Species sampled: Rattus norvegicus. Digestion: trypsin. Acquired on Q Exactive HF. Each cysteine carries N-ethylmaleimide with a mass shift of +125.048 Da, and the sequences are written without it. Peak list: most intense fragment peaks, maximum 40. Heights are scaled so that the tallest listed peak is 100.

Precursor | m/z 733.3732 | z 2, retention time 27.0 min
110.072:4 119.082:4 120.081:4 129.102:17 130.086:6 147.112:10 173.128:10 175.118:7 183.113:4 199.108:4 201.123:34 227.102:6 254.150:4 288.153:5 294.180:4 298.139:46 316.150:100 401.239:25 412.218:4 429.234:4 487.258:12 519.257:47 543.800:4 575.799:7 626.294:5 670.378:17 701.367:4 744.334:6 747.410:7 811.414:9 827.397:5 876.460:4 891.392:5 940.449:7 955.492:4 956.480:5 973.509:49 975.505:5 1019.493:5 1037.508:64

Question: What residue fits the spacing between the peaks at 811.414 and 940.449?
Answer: The gap comes to 129.035. The residue that fits is glutamate (E), residue mass 129.043.

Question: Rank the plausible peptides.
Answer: LSDIPEGKNM(+15.99)AFK, probability 99%

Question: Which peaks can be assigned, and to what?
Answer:
Imm-F: 120.081
y(1)-18: 129.102
y(1)-17: 130.086
y(1): 147.112
a(2): 173.128
b(2)-18: 183.113
int(PE-28): 199.108
b(2): 201.123
int(PE): 227.102
a(3): 288.153
y(2): 294.180
b(3)-18: 298.139
b(3): 316.150
a(4): 401.239
b(8)-17(2+): 412.218
b(4): 429.234
y(9)-64(2+): 487.258
y(9)(2+): 519.257
y(10)-64(2+): 543.800
y(10)(2+): 575.799
y(5): 626.294
prec-64(2+): 701.367
y(7)-64: 747.410
y(7): 811.414
y(8)-64: 876.460
y(8): 940.449
y(9)-64: 973.509
y(9)-18: 1019.493
y(9): 1037.508

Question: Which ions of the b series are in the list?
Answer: b2, b3 and b4.

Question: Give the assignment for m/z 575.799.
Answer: mz=575.799; ion=y(10)(2+); description=the last 10 residues (IPEGKNMAFK), charge 2+